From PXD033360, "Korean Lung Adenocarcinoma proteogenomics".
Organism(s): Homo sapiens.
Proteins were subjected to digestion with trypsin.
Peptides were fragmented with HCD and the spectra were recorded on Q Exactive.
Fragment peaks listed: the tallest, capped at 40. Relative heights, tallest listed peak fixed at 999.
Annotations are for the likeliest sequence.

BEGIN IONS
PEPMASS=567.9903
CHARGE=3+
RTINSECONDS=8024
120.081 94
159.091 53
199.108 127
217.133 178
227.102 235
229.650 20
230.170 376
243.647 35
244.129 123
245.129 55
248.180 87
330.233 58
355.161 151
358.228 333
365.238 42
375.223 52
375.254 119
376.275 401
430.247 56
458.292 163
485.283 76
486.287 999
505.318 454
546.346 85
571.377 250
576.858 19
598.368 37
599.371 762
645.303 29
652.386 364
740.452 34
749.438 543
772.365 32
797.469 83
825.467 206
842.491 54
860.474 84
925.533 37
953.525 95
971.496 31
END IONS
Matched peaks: 120.081 [F immonium], 199.108 [internal PE-CO], 217.133 [internal PF-CO], 227.102 [internal PE], 230.170 [whole tag], 245.129 [internal PF], 330.233 [a1], 355.161 [internal PEQ], 358.228 [b1], 375.223 [y4++], 376.275 [y1], 430.247 [y5-H2O++], 458.292 [a2], 486.287 [b2], 505.318 [y2], 571.377 [a3], 599.371 [b3], 652.386 [y3], 749.438 [y4], 797.469 [a5], 825.467 [b5], 860.474 [y5-NH3], 925.533 [a6], 953.525 [b6]
Peptide matches:
1. [+229.1629]-QQLPEQPFEK[+229.1629] 0.99
Modified residues: a TMT 6/10/11-plex tag on the N-terminus and a TMT 6/10/11-plex tag on K10
Theoretical neutral mass: 1700.9503 Da
Precursor mass error: -0.7 ppm
Bonds covered: 8 of 9
Measured neutral mass: 1700.949 Da
Residues whose order the peaks leave open: P4-E5